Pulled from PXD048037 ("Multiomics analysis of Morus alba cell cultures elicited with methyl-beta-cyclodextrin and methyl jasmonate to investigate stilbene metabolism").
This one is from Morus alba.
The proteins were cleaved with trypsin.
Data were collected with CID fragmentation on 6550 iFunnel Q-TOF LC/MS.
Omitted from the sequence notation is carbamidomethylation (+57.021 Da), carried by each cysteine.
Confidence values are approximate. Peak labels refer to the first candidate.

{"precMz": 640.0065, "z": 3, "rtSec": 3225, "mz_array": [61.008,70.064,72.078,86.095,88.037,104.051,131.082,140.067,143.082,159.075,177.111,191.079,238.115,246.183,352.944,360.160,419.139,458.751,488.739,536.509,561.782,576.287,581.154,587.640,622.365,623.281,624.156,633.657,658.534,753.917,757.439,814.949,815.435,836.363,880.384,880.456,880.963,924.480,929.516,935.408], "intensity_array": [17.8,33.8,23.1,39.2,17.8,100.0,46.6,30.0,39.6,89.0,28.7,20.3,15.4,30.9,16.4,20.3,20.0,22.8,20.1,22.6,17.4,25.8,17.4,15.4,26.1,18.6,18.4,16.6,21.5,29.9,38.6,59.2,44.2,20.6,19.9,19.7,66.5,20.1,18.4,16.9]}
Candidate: no peptide assigned
Precursor neutral mass: 1916.998 Da